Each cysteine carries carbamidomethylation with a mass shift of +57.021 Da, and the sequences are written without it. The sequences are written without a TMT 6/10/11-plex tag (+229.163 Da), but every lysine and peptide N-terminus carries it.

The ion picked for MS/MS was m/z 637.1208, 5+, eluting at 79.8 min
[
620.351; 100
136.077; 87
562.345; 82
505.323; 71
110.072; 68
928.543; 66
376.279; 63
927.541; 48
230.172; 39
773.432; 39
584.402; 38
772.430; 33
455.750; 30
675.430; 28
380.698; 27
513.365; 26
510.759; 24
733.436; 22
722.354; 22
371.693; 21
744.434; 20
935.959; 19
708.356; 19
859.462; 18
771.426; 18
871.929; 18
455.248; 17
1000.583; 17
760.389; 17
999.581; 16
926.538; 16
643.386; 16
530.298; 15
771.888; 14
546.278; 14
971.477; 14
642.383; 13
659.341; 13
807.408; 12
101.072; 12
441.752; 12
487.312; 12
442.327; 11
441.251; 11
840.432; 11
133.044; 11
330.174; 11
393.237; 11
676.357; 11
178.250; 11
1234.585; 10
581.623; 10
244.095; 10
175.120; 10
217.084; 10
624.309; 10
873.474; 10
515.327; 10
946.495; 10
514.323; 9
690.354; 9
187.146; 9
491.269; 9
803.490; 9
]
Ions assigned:
  101.072 Q immonium
  110.072 H immonium
  136.077 Y immonium
  217.084 internal DT
  230.172 tag ion
  244.095 internal QD
  330.174 b3++
  371.693 b4-H2O++
  376.279 y1
  380.698 b4++
  393.237 b1
  487.312 y2-H2O
  505.323 y2
  510.759 b6++
  530.298 b2
  546.278 b7++
  581.623 b14+++
  620.351 y3
  624.309 b15+++
  659.341 b3
  722.354 b11++
  733.436 y4
  760.389 b4
  771.888 b12++
  807.408 b13++
  871.929 b14++
  873.474 b5
  935.959 b15++
  971.477 b16++
Suggested sequence: YHETIM(ox)AASGHVAEQAYQDTLDEK
Estimated confidence: 0.99
Modifications: oxidation on M6 | Calculated mass: 3180.5439 Da | Precursor error: +7.4 ppm | Matched intensity: 52% | Backbone bonds with an ion: 17 of 23 | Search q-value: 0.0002

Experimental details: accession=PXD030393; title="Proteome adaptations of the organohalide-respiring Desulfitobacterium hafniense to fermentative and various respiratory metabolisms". Organism(s): Desulfitobacterium hafniense DCB-2. Sample conditions: strain: DCB-2; material: cells; extract: OFF-Gel peptide fraction; fraction: 02. Digestion: trypsin. Mass spectrometer: Orbitrap Fusion Lumos. Fragmentation method: HCD.